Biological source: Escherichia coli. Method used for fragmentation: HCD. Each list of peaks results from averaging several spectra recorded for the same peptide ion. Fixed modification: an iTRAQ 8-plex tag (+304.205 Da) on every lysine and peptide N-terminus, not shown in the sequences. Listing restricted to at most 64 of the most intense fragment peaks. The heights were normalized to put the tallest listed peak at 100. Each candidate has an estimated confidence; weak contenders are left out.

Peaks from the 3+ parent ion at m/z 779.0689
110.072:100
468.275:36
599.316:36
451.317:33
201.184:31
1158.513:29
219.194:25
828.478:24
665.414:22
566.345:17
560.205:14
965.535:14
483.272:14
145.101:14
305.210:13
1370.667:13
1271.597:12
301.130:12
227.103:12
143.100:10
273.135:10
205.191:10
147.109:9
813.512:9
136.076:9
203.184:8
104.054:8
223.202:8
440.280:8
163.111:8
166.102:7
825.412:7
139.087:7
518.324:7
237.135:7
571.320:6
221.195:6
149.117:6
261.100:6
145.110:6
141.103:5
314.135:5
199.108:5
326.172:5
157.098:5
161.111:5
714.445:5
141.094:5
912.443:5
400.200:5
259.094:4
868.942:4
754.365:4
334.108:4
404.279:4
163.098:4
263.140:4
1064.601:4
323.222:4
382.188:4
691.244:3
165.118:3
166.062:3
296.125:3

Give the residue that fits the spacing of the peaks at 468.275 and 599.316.
The gap is 131.041, which matches methionine (M), residue mass 131.040.

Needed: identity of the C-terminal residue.
Lysine, symbol K.

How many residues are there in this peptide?
14 residues long.

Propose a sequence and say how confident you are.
{"YMPESMDIVHYVDK": "secure"}

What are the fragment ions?
104.054 = imm(M); 110.072 = imm(H); 136.076 = imm(Y); 199.108 = internal PE-CO; 227.103 = internal PE; 237.135 = internal VH; 263.140 = internal YV; 273.135 = internal HY-CO; 296.125 = internal PES-H2O; 301.130 = internal HY; 305.210 = cleaved tag; 314.135 = internal PES; 334.108 = internal SMD; 400.200 = internal VHY; 440.280 = a1; 451.317 = y1; 468.275 = b1; 483.272 = y5 2+; 560.205 = internal PESMD; 566.345 = y2; 571.320 = a2; 599.316 = b2; 665.414 = y3; 754.365 = b10 2+; 825.412 = b4; 828.478 = y4; 868.942 = y12 2+; 912.443 = b5; 965.535 = y5; 1064.601 = y6; 1158.513 = b7; 1271.597 = b8; 1370.667 = b9

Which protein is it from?
Glutaredoxin 2 (grxB, P0AC59), residues 58 to 71.